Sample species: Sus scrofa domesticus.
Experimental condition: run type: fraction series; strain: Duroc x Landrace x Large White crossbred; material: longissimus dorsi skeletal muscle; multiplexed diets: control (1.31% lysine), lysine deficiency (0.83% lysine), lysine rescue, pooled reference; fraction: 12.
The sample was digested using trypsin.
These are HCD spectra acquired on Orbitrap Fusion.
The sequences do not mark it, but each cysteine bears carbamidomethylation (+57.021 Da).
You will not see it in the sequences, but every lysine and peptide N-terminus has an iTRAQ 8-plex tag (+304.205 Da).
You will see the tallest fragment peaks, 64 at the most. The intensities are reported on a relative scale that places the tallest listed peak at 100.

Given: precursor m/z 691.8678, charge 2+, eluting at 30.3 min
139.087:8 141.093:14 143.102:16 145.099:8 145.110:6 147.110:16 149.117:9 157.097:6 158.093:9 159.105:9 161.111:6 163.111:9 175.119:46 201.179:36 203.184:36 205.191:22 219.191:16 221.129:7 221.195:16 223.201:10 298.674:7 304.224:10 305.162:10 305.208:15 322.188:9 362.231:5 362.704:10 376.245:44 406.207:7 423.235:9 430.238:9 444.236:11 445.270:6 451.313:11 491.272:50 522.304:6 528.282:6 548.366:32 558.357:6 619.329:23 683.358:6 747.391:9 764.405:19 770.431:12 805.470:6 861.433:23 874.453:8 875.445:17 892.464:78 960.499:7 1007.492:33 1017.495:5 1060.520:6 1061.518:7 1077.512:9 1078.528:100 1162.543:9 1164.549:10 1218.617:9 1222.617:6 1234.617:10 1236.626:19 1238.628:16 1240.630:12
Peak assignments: 175.119 y1; 322.188 y2; 423.235 y3; 522.304 y4; 764.405 y7; 892.464 y8; 1007.492 y9; 376.245 b1; 491.272 b2; 619.329 b3; 747.391 b5; 861.433 b6; 960.499 b7; 158.093 y1-NH3; 305.162 y2-NH3; 406.207 y3-NH3; 874.453 y8-H2O; 875.445 y8-NH3; 683.358 p-NH3++
Peptide matches: {"ADQAGNVTFR": "99%"}
Calculated mass: 1381.7257 Da; Precursor error: -3.3 ppm; Explained intensity: 40%; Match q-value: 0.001; Measured neutral mass: 1381.721 Da; Order not fixed by the main ion series: A4-G5